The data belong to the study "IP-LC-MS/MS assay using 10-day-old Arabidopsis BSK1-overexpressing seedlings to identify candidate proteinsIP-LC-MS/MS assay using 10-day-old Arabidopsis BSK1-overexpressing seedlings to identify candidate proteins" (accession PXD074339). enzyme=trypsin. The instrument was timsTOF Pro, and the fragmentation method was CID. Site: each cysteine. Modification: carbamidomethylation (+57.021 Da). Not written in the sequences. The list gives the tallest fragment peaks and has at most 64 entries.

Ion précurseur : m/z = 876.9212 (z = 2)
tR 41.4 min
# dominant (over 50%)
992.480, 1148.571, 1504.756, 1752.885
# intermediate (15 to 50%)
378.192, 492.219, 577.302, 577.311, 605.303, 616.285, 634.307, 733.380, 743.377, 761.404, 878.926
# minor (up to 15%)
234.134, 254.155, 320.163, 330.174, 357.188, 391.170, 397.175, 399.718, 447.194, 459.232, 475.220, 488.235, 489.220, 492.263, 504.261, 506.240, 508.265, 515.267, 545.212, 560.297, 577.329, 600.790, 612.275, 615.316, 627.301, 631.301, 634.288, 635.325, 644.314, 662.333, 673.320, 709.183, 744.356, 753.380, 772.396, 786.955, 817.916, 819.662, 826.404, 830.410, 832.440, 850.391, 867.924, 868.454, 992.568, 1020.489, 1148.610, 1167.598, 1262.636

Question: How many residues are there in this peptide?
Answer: Its length is 15 residues.

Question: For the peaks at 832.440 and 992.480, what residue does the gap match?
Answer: Delta = 160.040; match: cysteine (C) with carbamidomethylation (residue mass 160.031).

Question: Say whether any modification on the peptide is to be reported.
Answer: None.

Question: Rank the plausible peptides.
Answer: TFQDLGVCVVQQCAK
Match confidence: 99%

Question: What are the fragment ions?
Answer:
ion	m/z
y3	378.19
internal FQD	391.17
y8-17(2+)	488.24
y4-17	489.22
b4	492.22
y4	506.24
a5	577.30
b5	605.30
y5	634.31
b6-18	644.31
b6	662.33
y6	733.38
b7-18	743.38
b7-17	744.36
b7	761.40
y14(2+)	826.40
y7	832.44
p-18(2+)	867.92
y8	992.48
b9	1020.49
y10	1148.57
y13	1504.76

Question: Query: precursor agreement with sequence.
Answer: The calculated m/z comes out at 876.9240, for an error of -3.2 ppm.

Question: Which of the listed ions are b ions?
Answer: b4, b5, b6, b7 and b9.